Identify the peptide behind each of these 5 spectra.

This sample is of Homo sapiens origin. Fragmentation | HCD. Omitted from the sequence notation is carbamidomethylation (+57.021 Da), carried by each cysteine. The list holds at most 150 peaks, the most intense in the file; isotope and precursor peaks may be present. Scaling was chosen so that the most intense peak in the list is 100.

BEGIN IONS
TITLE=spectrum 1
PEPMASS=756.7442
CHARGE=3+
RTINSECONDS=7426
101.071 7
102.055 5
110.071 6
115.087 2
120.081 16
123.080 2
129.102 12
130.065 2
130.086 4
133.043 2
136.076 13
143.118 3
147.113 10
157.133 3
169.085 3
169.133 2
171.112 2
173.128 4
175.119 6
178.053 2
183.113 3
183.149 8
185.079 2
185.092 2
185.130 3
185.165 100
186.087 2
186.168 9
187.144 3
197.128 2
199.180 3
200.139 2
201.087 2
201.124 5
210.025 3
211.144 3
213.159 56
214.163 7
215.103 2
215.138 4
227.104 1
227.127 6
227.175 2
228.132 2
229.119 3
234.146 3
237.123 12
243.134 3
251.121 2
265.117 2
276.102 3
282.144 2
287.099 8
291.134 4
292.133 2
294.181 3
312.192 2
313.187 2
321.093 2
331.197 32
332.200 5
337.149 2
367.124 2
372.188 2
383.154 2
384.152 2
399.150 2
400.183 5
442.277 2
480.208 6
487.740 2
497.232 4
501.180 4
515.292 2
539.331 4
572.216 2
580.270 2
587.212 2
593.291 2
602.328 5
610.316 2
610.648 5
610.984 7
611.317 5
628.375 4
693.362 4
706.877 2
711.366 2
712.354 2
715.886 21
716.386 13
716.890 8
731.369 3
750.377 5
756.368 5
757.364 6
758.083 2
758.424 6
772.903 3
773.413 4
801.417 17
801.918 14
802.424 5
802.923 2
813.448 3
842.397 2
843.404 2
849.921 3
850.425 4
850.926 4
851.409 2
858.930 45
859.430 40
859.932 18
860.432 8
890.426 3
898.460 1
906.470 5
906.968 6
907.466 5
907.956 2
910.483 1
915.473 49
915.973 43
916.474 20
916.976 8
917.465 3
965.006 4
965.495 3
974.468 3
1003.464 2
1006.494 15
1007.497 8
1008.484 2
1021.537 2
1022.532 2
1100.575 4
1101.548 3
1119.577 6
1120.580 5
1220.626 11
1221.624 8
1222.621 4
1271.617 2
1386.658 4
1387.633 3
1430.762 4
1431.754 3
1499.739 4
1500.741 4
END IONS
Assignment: [Acetyl]-GKLVINGNPITIFQERDPSK (90%)
Modifications: acetylation on the N-terminus | Elemental formula: C101H166N28O31 | Organism: Homo sapiens | Residues the ladder does not order: G1-L3, V4-N6, P9-I10, F13-Q14, R16-D17
Peak labels: y3 (331.20), y12++ (715.89), y14++ (801.42), imm F (120.08), y8 (1006.49), y14++ iso1 (801.92), y12++ iso1 (716.39), y1-H2O (129.10), y10 (1220.63), y1 (147.11), y12++ iso2 (716.89), y10 iso1 (1221.62), y8 iso1 (1007.50), imm Q (101.07), y9 (1119.58), y16-NH3++ iso1 (906.97), y3 iso1 (332.20), y9 iso1 (1120.58), y5 (602.33), y16-NH3++ iso2 (907.47), y14++ iso2 (802.42), imm E (102.06), y16-NH3++ (906.47), y1-NH3 (130.09), y12 (1430.76), y15-NH3++ iso2 (850.93), y10 iso2 (1222.62), y15-NH3++ iso1 (850.43), y13++ (772.90), y12 iso1 (1431.75), y6 (731.37), y2 (234.15), y15-NH3++ (849.92), int(PIT-H2O) (294.18), b3++ (171.11), int(PIT) (312.19), y7-NH3 (842.40), y3-H2O (313.19), y14++ iso3 (802.92), y7-NH3 iso1 (843.40), y4-NH3++ (215.10), a2 (200.14), y12-H2O++ (706.88)

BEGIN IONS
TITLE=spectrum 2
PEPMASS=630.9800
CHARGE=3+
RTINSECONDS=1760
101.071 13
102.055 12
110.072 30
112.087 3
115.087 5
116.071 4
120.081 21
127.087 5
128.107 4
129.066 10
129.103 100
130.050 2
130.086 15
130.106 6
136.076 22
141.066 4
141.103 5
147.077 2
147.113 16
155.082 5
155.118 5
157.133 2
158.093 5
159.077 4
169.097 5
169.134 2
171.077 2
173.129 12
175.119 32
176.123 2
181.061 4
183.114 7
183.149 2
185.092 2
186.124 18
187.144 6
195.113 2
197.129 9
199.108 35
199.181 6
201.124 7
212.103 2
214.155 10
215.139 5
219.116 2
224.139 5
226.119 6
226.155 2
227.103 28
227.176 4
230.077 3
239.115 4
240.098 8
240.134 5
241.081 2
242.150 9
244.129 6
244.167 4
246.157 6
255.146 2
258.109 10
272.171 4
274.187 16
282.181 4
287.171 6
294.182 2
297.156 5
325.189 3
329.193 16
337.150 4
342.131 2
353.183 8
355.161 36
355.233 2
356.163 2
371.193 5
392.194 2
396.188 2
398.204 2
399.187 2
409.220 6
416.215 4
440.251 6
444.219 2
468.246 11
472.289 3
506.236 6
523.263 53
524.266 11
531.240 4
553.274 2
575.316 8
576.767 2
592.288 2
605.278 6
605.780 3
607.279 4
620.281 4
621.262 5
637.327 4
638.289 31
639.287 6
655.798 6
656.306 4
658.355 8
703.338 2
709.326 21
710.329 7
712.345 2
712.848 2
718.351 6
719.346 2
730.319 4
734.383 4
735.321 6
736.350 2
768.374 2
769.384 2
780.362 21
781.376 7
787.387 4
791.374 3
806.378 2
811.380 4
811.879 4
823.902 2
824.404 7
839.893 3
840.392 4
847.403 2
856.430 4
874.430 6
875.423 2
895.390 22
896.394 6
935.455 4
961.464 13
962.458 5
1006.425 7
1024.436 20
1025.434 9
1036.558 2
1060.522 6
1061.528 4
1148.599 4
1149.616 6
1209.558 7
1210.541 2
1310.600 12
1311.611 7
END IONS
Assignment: PEQLITGKEDAAN[Deamidated]NYAR (99%)
Modifications: deamidation on N13 | Elemental formula: C80H127N23O30 | Residues the ladder does not order: P1-E2
Peak labels: y4 (523.26), b3 (355.16), a2 (199.11), y1 (175.12), y5 (638.29), b2 (227.10), y8 (895.39), imm Y (136.08), y7 (780.36), y6 (709.33), y9 (1024.44), imm Q (101.07), imm E (102.06), y12 (1310.60), y4 iso1 (524.27), b4 (468.25), int(DAA) (258.11), y9 iso1 (1025.43), int(EQL-H2O) (353.18), y11 (1209.56), y9-H2O (1006.43), y6 iso1 (710.33), y12 iso1 (1311.61), y15-NH3++ (824.40), y5 iso1 (639.29), y12++ (655.80), y11++ (605.28), int(TGK) (287.17), y4-NH3 (506.24), a4 (440.25), y8 iso1 (896.39), y3 (409.22), y2 (246.16), int(EQL) (371.19), y5-NH3 (621.26), y1-NH3 (158.09), b3-H2O (337.15), int(TGKE) (416.22), y11++ iso1 (605.78), imm R-NH3 (112.09), y1 iso1 (176.12), y10++ (576.77), y3-NH3 (392.19), int(QLI) (355.23), y13-H2O++ (703.34), b3 iso1 (356.16), y13++ (712.35), y13++ iso1 (712.85)

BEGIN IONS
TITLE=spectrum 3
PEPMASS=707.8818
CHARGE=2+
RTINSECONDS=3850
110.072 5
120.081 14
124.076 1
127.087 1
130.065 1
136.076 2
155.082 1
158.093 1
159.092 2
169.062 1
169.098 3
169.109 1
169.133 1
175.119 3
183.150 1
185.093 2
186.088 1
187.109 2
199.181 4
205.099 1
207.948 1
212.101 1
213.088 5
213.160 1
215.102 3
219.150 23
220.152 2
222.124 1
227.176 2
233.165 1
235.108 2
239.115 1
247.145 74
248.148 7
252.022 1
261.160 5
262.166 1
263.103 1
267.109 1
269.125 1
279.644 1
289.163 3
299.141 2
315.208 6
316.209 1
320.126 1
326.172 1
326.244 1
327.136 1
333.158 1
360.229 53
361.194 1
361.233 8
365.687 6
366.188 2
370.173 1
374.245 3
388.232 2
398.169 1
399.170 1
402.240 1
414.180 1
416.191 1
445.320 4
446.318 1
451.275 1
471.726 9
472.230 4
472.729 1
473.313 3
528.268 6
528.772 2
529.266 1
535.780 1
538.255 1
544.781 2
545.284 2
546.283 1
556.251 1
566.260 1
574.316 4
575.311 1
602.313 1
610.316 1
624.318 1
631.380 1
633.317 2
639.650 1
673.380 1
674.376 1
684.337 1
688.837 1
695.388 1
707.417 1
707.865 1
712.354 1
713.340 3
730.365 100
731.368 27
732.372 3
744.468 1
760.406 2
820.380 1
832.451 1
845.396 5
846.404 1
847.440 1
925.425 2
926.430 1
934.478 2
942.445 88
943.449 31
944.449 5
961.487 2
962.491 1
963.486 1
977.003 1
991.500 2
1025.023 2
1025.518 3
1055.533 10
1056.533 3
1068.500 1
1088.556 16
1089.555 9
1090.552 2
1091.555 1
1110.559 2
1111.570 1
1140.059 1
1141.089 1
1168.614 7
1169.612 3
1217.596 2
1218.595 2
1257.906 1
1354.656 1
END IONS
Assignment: VFLLPDPSGQWR (99%)
Modifications: none | Elemental formula: C67H99N17O17 | Organism: Homo sapiens | Residues the ladder does not order: V1-F2, S8-W11
Peak labels: y6 (730.37), y8 (942.45), b2 (247.15), b3 (360.23), y8 iso1 (943.45), y6 iso1 (731.37), a2 (219.15), imm F (120.08), y9 (1055.53), y8++ (471.73), b3 iso1 (361.23), y10 (1168.61), b2 iso1 (248.15), y6++ (365.69), y9++ (528.27), y7 (845.40), int(FL) (261.16), int(PD) (213.09), y8 iso2 (944.45), y8++ iso1 (472.23), a4 (445.32), int(LL-CO) (199.18), y9 iso1 (1056.53), y6 iso2 (732.37), int(FLL) (374.25), y6-NH3 (713.34), y10 iso1 (1169.61), y1 (175.12), b4 (473.31), y9++ iso1 (528.77), imm W (159.09), a2 iso1 (220.15), y6++ iso1 (366.19), int(LL) (227.18), int(PS) (185.09), y8-NH3 (925.43), y5 (633.32), y6-H2O (712.35), int(FL-CO) (233.17), y8++ iso2 (472.73), y8-NH3 iso1 (926.43), int(PSGQ) (370.17), y7 iso1 (846.40), int(LPD) (326.17), int(GQ) (186.09), y1-NH3 (158.09), int(PSGQW) (556.25), int(FL) iso1 (262.17)

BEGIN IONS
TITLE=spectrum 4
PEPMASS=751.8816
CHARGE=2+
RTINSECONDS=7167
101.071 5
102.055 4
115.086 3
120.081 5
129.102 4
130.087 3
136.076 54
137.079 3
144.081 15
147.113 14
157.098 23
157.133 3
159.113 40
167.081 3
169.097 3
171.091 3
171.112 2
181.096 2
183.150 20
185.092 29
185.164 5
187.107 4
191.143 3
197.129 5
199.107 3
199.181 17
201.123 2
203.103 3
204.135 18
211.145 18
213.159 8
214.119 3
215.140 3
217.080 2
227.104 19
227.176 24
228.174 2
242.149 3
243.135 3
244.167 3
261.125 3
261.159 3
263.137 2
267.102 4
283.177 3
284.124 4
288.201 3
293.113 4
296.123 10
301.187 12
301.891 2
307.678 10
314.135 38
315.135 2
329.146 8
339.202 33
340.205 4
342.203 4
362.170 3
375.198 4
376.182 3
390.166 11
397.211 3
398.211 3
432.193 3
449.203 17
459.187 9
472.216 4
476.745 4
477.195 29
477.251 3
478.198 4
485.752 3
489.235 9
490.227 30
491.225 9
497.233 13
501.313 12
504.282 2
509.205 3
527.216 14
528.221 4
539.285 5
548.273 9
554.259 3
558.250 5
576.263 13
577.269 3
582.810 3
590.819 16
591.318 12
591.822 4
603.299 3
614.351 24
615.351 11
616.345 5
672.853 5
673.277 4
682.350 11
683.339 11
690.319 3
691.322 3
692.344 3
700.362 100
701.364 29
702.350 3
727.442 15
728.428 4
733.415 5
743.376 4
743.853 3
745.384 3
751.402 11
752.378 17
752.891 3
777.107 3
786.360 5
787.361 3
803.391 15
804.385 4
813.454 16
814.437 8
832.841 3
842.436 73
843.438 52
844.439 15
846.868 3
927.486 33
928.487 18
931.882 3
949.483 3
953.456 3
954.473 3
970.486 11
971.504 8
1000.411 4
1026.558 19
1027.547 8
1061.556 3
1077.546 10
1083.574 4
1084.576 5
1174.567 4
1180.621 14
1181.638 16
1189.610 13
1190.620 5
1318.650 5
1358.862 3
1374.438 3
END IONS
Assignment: SPEYVNLPIN[Deamidated]GNGK (95%)
Modifications: deamidation on N10 | Elemental formula: C66H103N17O23 | Organism: Homo sapiens | Residues the ladder does not order: S1-P2, G11-N12
Peak labels: y7 (700.36), imm Y (136.08), b3 (314.14), y9 (927.49), y5 (490.23), b2 (185.09), b4 (477.20), y7 iso1 (701.36), a2 (157.10), int(LP-CO) (183.15), y10 (1026.56), int(PE) (227.10), y9 iso1 (928.49), int(LP) (211.15), y2 (204.14), a4 (449.20), y8 (813.45), b7 (803.39), y1 (147.11), y11 (1189.61), b5 (576.26), int(PIN[Deamidated]GN) (497.23), y7-NH3 (683.34), int(PEY) (390.17), b3-H2O (296.12), a5 (548.27), b4-H2O (459.19), int(PEYV) (489.24), y11 iso1 (1190.62), b7-NH3 (786.36), y12 (1318.65), b5-H2O (558.25), y1-H2O (129.10), y4 (375.20), imm E (102.06), precursor-NH3++ (743.38), b4 iso1 (478.20), y2-NH3 (187.11), int(EY) (293.11), b6-NH3 (673.28), b5 iso1 (577.27), int(VN) (214.12), int(PIN[Deamidated]GNG) (554.26), imm Y iso1 (137.08), y1-NH3 (130.09), int(PE-CO) (199.11), b7-NH3 iso1 (787.36), b6 (690.32), b2-H2O (167.08), y6 (603.30), b3 iso1 (315.14), int(YV) (263.14)

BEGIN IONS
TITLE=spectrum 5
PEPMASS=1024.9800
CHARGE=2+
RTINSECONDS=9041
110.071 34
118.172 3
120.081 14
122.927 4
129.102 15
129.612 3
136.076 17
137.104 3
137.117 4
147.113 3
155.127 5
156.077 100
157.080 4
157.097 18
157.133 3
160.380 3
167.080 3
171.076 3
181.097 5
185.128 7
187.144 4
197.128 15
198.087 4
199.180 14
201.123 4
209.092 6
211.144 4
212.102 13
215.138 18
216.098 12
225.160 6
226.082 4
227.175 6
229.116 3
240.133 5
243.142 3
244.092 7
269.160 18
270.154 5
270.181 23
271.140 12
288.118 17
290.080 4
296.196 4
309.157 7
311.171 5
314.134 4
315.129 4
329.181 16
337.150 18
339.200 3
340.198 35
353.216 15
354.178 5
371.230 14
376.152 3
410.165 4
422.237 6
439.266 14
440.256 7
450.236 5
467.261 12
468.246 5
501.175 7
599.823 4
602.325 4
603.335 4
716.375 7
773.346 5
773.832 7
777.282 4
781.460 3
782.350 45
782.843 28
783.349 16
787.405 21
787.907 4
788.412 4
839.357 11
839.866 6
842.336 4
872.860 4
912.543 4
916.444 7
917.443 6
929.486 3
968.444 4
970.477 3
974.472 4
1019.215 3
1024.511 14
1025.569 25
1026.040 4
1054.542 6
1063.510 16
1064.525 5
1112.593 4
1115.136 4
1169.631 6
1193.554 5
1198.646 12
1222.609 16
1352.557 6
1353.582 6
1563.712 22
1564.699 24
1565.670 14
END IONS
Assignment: GVLTNPNCEFEANYVAIH selected as M+1 (90%)
Modifications: only the fixed ones | Elemental formula: C90H134N24O29S | Organism: Homo sapiens | Residues the ladder does not order: G1-V2, P6-E9
Peak labels: y1 (156.08), y13++ (782.35), y3 (340.20), imm H (110.07), b3 (270.18), y13 (1563.71), y7 (787.41), int(LT) (215.14), b2 (157.10), y2 (269.16), imm Y (136.08), int(LTN) (329.18), y9 (1063.51), int(LT-H2O) (197.13), b4-H2O (353.22), a2 (129.10), b4 (371.23), y4 (439.27), imm F (120.08), int(NP) (212.10), int(TN) (216.10), b5-H2O (467.26), y14++ (839.36), y8 (916.44), int(PNCE) (501.18), int(AI) (185.13), y13-NH3++ (773.83), y6 (716.38), y14++ iso1 (839.87), y8 iso1 (917.44), y13-H2O++ (773.35), int(LTN-H2O) (311.17), b5-NH3 (468.25), y5 (602.33), int(PNCEFE) (777.28), int(LT-CO) (187.14), y1 iso1 (157.08), y7 iso1 (788.41), int(CE) (290.08), int(TN-H2O) (198.09), int(EAN) (315.13), int(AI-CO) (157.13)